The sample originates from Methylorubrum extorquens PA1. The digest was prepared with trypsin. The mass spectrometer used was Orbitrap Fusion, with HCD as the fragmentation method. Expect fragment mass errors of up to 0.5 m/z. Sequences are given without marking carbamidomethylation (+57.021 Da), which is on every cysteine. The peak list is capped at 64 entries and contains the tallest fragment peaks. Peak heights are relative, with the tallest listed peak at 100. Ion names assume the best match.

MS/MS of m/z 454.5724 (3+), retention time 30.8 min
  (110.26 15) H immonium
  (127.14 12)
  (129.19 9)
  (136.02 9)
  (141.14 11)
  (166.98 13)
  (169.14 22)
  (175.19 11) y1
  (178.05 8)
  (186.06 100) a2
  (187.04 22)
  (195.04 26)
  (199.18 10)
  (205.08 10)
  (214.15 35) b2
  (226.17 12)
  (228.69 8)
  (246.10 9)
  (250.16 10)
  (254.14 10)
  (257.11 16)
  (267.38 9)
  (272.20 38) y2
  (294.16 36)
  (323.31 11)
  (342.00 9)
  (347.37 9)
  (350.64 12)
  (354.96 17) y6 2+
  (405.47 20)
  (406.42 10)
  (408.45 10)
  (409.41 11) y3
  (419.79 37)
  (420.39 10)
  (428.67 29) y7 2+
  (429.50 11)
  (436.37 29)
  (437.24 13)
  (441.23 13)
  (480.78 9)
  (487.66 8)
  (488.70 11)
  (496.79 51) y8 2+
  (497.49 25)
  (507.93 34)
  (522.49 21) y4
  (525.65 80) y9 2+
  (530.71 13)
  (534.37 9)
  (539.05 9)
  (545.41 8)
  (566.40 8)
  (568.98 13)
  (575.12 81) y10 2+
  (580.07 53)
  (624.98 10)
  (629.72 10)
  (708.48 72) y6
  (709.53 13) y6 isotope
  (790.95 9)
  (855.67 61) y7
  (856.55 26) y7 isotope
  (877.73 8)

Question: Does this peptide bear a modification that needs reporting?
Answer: Nope.

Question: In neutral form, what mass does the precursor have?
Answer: From (m/z − 1.00728) × 3 we get 1360.695 Da.

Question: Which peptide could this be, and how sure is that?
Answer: NVVGHFGELHPR
Estimated confidence: 0.99
Alternatives: none close

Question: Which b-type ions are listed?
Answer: b2.